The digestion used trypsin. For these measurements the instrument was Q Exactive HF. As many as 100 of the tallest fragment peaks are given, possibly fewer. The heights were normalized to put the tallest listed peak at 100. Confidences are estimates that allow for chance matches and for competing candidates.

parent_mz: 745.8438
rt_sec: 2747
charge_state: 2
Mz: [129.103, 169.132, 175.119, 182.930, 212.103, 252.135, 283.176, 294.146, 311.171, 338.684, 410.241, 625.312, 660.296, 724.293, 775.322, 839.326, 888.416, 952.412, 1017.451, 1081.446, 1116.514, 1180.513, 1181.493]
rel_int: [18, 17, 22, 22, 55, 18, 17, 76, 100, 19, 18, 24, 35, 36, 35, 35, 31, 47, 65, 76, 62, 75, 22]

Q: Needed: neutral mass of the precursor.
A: Evaluating 2 × (m/z − 1.00728) gives 1489.673 Da.

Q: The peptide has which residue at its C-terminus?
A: R = arginine.

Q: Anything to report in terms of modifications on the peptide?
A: Yes, it has oxidation on M11.

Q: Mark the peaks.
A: 175.119 [y1 +R]; 724.293 [y6]; 839.326 [y7 +D]; 952.412 [y8 +L]; 1081.446 [y9 +E]; 1180.513 [y10 +V]; 212.103 [b2 +NP]; 311.171 [b3 +V]; 410.241 [b4 +V]; 660.296 [y6-CH4SO]; 775.322 [y7-CH4SO]; 1017.451 [y9-CH4SO]; 1116.514 [y10-CH4SO]; 294.146 [b3-NH3]; 283.176 [a3]

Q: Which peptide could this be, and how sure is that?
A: NPVVELDGDEM[Oxidation]TR [almost certain]

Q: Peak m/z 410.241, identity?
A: The peak at m/z 410.241 comes from b4, that is, the first 4 residues (NPVV), charge 1+.